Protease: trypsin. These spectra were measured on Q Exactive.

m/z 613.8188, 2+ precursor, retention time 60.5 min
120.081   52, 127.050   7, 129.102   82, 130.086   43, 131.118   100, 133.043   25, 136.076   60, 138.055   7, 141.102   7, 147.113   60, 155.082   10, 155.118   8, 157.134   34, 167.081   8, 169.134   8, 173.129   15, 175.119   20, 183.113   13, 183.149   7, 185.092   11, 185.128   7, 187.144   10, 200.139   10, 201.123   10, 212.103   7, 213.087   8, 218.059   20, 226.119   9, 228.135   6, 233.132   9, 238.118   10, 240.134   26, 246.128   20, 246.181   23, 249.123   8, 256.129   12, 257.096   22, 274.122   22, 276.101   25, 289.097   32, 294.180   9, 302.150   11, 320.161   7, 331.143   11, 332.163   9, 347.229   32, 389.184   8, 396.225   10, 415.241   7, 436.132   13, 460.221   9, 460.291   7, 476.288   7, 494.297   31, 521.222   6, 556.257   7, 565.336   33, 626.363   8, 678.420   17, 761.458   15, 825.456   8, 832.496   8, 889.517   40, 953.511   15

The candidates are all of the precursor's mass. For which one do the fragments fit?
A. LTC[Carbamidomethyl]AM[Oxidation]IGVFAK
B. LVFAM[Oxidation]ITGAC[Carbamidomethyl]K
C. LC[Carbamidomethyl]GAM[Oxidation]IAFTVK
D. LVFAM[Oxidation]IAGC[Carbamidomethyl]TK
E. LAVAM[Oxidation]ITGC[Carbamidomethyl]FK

LC[Carbamidomethyl]GAM[Oxidation]IAFTVK (C).

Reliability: confident
Annotated peaks:
- 147.113: y1
- 246.181: y2
- 347.229: y3
- 494.297: y4
- 565.336: y5
- 678.420: y6
- 825.456: y7
- 953.511: y9
- 274.122: b2
- 331.143: b3
- 129.102: y1-H2O
- 130.086: y1-NH3
- 476.288: y4-H2O
- 761.458: y7-CH4SO
- 832.496: y8-CH4SO
- 889.517: y9-CH4SO
- 246.128: a2
- 276.101: int GAM[Oxidation]
- 289.097: int C[Carbamidomethyl]GA
- 302.150: int AFT-H2O
- 320.161: int AFT
- 332.163: int AM[Oxidation]I
- 389.184: int GAM[Oxidation]I
- 436.132: int C[Carbamidomethyl]GAM[Oxidation]
- 120.081: Imm-F
- 133.043: Imm-C(cam)